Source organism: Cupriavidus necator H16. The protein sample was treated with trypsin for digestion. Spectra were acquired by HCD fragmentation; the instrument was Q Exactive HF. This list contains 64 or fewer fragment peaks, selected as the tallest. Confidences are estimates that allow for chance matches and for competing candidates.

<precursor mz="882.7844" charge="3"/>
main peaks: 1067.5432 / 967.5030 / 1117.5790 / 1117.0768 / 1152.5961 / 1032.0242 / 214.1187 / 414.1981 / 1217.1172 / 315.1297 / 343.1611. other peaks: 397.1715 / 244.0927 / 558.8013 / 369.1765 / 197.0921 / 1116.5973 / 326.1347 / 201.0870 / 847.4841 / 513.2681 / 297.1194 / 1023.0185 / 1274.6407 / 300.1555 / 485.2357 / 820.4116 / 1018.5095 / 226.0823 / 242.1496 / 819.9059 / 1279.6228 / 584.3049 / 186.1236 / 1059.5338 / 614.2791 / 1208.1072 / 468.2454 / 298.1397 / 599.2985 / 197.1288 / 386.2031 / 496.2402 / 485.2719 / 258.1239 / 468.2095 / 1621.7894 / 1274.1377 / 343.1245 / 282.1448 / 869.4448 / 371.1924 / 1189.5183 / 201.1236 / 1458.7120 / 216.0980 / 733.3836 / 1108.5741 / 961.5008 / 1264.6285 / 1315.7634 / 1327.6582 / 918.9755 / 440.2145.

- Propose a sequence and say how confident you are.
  {"VNEAVAEPVVYMIDRYVVGGFYR": "99%"}

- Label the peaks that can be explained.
  186.1236	a2
197.0921	b2-NH3
197.1288	int(PV)
201.0870	int(EA)
214.1187	b2
216.0980	int(NE-CO)
226.0823	int(NE-H2O)
242.1496	int(AVA)
244.0927	int(NE)
282.1448	int(EAV-H2O)
297.1194	int(NEA-H2O)
298.1397	int(AEP)
300.1555	int(EAV)
315.1297	int(NEA)
326.1347	b3-NH3
343.1611	b3
371.1924	int(EAVA)
386.2031	a4
397.1715	b4-NH3
414.1981	b4
485.2719	a5
496.2402	b5-NH3
513.2681	b5
558.8013	y9^2+
584.3049	b6
599.2985	y5
819.9059	y13^2+
820.4116	y13^2+ M+1
869.4448	y14^2+
918.9755	y15^2+
967.5030	y16^2+
1023.0185	y17-H2O^2+
1032.0242	y17^2+
1067.5432	y18^2+
1108.5741	y19-NH3^2+
1116.5973	y9
1117.0768	y19^2+
1117.5790	y19^2+ M+1
1152.5961	y20^2+
1208.1072	y21-H2O^2+
1217.1172	y21^2+
1274.1377	y22^2+
1274.6407	y22^2+ M+1
1458.7120	y12-NH3
1621.7894	y13-NH3

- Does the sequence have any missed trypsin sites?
  It contains 1, located after R15.